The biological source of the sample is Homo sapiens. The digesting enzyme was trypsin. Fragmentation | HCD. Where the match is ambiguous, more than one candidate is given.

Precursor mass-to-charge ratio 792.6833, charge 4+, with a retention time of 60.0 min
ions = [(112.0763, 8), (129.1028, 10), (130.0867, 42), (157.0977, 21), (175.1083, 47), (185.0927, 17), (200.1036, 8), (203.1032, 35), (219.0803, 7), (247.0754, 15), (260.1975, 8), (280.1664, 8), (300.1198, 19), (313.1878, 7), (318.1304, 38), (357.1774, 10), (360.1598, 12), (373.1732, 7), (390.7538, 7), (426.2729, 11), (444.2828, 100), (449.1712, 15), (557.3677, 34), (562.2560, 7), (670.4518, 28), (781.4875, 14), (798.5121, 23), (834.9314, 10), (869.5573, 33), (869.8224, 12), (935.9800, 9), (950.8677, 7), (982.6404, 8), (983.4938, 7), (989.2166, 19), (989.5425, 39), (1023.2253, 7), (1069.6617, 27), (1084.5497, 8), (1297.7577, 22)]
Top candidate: TTDMILNEIKQGKFHNPMSIAQILPSLK - very likely, 90%
Explained intensity: 84%; Backbone bonds with an ion: 12 of 27; From protein: Cobalamin binding intrinsic factor (CBLIF, P27352); Organism: Homo sapiens; Observed mass: 3166.704 Da; Residues whose order the peaks leave open: L6-N16, P17-M18, I20-A21, P25-S26, L27-K28
Ion assignments:
* 129.1028 = y1-H2O+
* 130.0867 = y1-NH3+
* 175.1083 = a2+
* 185.0927 = b2-H2O+
* 200.1036 = internal AQ
* 203.1032 = b2+
* 219.0803 = internal MS
* 247.0754 = internal DM
* 260.1975 = y2+
* 300.1198 = b3-H2O+
* 313.1878 = internal IAQ
* 318.1304 = b3+
* 357.1774 = internal LNE
* 360.1598 = internal DMI
* 390.7538 = y7-H2O++
* 426.2729 = y4-H2O+
* 444.2828 = y4+
* 449.1712 = b4+
* 557.3677 = y5+
* 562.2560 = b5+
* 670.4518 = y6+
* 781.4875 = y7-NH3+
* 798.5121 = y7+
* 935.9800 = b16++
* 950.8677 = y25+++
* 982.6404 = y9+
* 989.2166 = y26+++
* 989.5425 = y26+++ M+1
* 1069.6617 = y10+
* 1297.7577 = y12+